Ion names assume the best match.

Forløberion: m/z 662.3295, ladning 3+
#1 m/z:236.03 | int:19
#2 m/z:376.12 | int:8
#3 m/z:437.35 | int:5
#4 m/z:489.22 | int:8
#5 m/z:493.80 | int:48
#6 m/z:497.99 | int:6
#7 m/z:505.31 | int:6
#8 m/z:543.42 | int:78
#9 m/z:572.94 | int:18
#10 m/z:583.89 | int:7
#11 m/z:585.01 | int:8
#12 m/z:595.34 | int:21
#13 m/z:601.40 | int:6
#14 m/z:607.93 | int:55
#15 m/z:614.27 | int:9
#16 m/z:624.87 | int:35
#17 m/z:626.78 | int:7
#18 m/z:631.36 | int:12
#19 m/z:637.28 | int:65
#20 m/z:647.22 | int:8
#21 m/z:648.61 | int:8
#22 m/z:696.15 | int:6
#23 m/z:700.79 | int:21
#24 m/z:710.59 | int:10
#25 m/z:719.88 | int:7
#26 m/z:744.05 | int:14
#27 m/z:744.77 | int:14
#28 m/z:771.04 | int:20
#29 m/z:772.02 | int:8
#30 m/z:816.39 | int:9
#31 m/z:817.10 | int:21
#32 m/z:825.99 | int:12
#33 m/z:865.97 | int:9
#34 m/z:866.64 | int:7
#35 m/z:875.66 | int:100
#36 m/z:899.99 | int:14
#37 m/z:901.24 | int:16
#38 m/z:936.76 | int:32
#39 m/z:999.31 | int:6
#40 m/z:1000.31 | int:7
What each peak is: 875.66 is b14++ | 543.42 is b8++ | 607.93 is b9++ | 493.80 is b7++ | 700.79 is b11++ | 771.04 is y7+ | 236.03 is y2+ | 744.05 is b12++ | 899.99 is y8+ | 825.99 is b13++ | 585.01 is y5+ | 772.02 is y7+ isotope | 489.22 is a3+ | 497.99 is y4+ | 696.15 is y6-H2O+ | 999.31 is y9+
Peptide: (+229.16)-ISSLDQLVEGESYVC(+57.02)G (90%)
Elemental formula: C82[13C]4H138N19[15N]O31S; Calculated monoisotopic mass: 1983.9662 Da; Explained intensity: 55%; Bond coverage: 7 of 15; Protein: Serine/threonine-protein kinase DCLK1 (Dclk1, Q9JLM8); Location: 117-132; Protein's organism: Mus musculus; Order not shown by the fragments: I1-L7, G10-E11, C15-G16

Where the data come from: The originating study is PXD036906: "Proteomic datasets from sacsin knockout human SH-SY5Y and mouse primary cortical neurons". The sample analysed here came from Mus musculus. Digestion of the proteins employed trypsin. Fragmented by CID. Fragment m/z values are accurate only to about 0.5.